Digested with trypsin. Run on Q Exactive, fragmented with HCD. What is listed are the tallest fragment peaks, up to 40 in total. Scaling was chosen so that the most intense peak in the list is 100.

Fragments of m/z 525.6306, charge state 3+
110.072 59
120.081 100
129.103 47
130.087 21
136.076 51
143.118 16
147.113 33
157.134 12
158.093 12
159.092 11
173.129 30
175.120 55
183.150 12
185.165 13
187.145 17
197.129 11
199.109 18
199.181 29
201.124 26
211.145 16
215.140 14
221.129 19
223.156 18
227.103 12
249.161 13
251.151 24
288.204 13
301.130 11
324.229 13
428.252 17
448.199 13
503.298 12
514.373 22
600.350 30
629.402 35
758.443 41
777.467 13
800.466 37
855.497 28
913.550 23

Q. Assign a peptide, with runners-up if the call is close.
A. ITFYHLSLPTNIR - very strong

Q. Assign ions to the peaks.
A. 120.081 [Imm-F], 110.072 [Imm-H], 175.120 [y1], 136.076 [Imm-Y], 800.466 [y7], 600.350 [y5], 173.129 [LS-CO internal], 201.124 [LS internal], 251.151 [HL internal], 913.550 [y8], 223.156 [HL-CO internal], 199.109 [PT internal], 187.145 [a2], 211.145 [LP internal], 215.140 [b2], 448.199 [FYH internal], 288.204 [y2], 183.150 [LP-CO internal], 158.093 [y1-NH3], 503.298 [y4], 197.129 [b2-H2O], 301.130 [YH internal]

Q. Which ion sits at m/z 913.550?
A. You are looking at y8 at m/z 913.550, which corresponds to the last 8 residues (LSLPTNIR), charge 1+.